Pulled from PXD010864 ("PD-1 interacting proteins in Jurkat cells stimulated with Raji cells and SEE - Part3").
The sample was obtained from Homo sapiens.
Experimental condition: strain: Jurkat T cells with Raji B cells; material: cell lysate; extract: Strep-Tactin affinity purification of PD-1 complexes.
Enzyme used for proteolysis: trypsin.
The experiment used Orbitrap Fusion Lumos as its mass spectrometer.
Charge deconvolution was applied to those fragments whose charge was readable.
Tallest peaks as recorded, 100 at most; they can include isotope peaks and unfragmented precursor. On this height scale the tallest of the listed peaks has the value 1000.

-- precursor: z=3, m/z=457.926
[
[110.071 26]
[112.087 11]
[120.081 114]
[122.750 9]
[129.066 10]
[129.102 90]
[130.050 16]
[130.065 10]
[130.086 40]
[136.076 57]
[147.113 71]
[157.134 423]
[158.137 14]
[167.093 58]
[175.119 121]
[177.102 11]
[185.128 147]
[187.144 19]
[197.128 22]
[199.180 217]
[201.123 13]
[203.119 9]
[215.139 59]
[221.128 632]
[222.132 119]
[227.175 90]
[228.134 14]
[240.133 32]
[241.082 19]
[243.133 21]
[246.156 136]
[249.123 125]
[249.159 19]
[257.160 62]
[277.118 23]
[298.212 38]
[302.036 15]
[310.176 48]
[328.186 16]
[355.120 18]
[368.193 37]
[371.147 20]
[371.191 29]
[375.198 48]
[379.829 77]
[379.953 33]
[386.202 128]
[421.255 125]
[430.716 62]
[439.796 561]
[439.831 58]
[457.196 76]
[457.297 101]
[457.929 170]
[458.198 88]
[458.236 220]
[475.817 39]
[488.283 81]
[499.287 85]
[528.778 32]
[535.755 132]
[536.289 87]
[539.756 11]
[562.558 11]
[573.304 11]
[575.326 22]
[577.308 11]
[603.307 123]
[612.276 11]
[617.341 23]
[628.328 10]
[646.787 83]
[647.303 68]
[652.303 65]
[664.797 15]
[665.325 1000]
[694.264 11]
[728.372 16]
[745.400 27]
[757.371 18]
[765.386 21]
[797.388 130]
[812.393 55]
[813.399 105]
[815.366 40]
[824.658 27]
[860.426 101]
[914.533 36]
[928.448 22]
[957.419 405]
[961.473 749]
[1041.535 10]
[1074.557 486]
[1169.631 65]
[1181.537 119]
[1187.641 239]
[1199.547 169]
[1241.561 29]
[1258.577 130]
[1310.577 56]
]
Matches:
1. ALLLTDQH(cam)LYK (prob. 75%)
2. none of these (prob. 25%)
Ion assignments: y7 = 961.473, y8 = 1074.557, a2 = 157.134, y9 = 1187.641, precursor+++ = 457.929, b2 = 185.128, y6 = 860.426, y1-H2O = 129.102, y1 = 147.113, y9-H2O = 1169.631, y6++ = 430.716, imm. Y = 136.076, y2 = 310.176, y1-NH3 = 130.086, b3 = 298.212, y8-H2O++ = 528.778, y5 = 745.400, imm. H = 110.071, y4 = 617.341, y5-NH3 = 728.372, a2 isotope = 158.137